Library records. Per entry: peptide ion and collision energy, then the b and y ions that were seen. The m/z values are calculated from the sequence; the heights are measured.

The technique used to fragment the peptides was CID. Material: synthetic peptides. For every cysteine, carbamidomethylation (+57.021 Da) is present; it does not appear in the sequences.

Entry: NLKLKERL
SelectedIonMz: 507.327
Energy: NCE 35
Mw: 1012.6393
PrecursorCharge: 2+
mzs: [228.134, 235.160, 273.174, 288.203, 299.208, 329.716, 356.229, 393.763, 417.246, 441.780, 469.313, 545.341, 597.408, 658.425, 726.451, 786.520, 882.552, 899.604]
intensities: [11, 1, 1, 13, 1, 1, 7, 83, 20, 50, 25, 55, 3, 100, 5, 43, 3, 1]
label: ["b2", "b4++", "y4++", "y2", "b5++", "y5++", "b3", "y6++", "y3", "b7++", "b4", "y4", "b5", "y5", "b6", "y6", "b7", "y7"]

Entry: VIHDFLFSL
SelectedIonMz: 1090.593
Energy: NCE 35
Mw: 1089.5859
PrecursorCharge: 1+
mzs: [350.219, 366.202, 465.246, 479.286, 612.314, 626.355, 725.398, 741.382, 872.466, 878.441, 959.499, 991.525]
intensities: [2, 2, 7, 1, 30, 5, 66, 1, 100, 26, 58, 1]
label: ["b3", "y3", "b4", "y4", "b5", "y5", "b6", "y6", "b7", "y7", "b8", "y8"]

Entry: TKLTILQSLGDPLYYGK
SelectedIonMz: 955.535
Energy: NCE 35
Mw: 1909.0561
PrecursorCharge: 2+
mzs: [343.234, 367.198, 443.274, 444.282, 456.727, 513.269, 528.327, 530.261, 556.785, 557.366, 620.814, 634.366, 643.345, 670.450, 677.356, 740.398, 772.440, 784.422, 798.508, 853.972, 855.425, 882.483, 885.540, 905.011, 912.446, 998.624, 1025.530, 1055.646, 1112.562, 1170.673, 1240.621, 1267.726, 1353.705, 1380.810, 1466.789, 1543.873, 1567.837, 1680.921, 1706.936, 1763.958]
intensities: [3, 13, 1, 4, 2, 1, 1, 9, 1, 12, 1, 1, 2, 12, 1, 100, 2, 1, 15, 1, 12, 2, 11, 2, 45, 23, 16, 9, 33, 66, 15, 1, 26, 7, 8, 14, 7, 4, 9, 2]
label: ["b3", "y3", "b8++", "b4", "y8++", "y9++", "b10++", "y4", "y10++", "b5", "y11++", "b12++", "y5", "b6", "y12++", "y6", "b14++", "y14++", "b7", "b15++", "y7", "b16++", "b8", "y16++", "y8", "b9", "y9", "b10", "y10", "b11", "y11", "b12", "y12", "b13", "y13", "b14", "y14", "y15", "b15", "b16"]

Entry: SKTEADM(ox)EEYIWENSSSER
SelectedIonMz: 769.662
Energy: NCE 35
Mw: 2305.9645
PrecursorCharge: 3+
mzs: [259.134, 283.132, 304.162, 317.182, 340.154, 390.166, 391.194, 404.675, 446.225, 454.687, 478.226, 497.715, 517.262, 519.208, 554.257, 565.258, 600.740, 632.289, 635.789, 657.282, 679.301, 700.310, 750.322, 779.324, 808.343, 814.843, 838.349, 871.864, 895.862, 908.367, 915.380, 931.381, 958.896, 994.422, 1002.412, 1037.409, 1046.426, 1066.934, 1107.506, 1110.474, 1200.473, 1270.570, 1313.557, 1399.612, 1499.636, 1528.655]
intensities: [1, 2, 5, 2, 1, 2, 19, 3, 1, 1, 37, 47, 6, 3, 14, 27, 19, 6, 10, 63, 78, 2, 38, 3, 69, 69, 3, 25, 3, 3, 24, 1, 9, 100, 10, 10, 3, 12, 12, 1, 20, 1, 40, 1, 2, 1]
label: ["b5++", "y5++", "y2", "b3", "y6++", "b7++", "y3", "y7++", "b4", "b8++", "y4", "y8++", "b5", "b9++", "y9++", "y5", "b10++", "b6", "y10++", "b11++", "y6", "y11++", "b12++", "b7", "y7", "b13++", "y13++", "b14++", "y14++", "b8", "b15++", "y15++", "b16++", "y8", "b17++", "b9", "y17++", "b18++", "y9", "y18++", "b10", "y10", "b11", "y11", "b12", "y12"]